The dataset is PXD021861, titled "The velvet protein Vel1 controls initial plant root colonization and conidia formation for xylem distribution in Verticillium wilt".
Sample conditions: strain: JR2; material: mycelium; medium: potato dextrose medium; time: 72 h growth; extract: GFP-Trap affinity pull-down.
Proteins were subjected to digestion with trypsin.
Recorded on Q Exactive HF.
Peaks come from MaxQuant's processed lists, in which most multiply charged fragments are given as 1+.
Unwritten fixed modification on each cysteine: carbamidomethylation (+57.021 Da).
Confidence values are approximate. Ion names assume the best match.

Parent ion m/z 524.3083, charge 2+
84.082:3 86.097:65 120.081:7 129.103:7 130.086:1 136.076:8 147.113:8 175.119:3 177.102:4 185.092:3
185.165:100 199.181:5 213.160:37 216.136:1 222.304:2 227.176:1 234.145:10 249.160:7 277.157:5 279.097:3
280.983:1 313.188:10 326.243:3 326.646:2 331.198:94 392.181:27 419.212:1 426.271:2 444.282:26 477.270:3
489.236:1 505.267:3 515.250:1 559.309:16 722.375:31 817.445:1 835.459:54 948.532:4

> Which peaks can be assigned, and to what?
147.113	y1 +K
234.145	y2 +S
331.198	y3 +P
444.282	y4 +L
559.309	y5 +D
722.375	y6 +Y
835.459	y7 +L
213.160	b2 +VI
326.243	b3 +L
129.103	y1-18
130.086	y1-17
216.136	y2-18
313.188	y3-18
426.271	y4-18
817.445	y7-18
185.165	a2
185.092	internal-PS
199.181	internal-IL-28
227.176	internal-IL
249.160	internal-LY-28
277.157	internal-LY
279.097	internal-YD
392.181	internal-LYD
489.236	internal-YDLP
505.267	internal-ILYD
84.082	Imm-K-17
86.097	Imm-L/I
136.076	Imm-Y

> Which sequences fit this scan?
VILYDLPSK, probability 99%

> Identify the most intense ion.
Identity of m/z 185.165: a2 - the first 2 residues (VI), charge 1+, minus CO.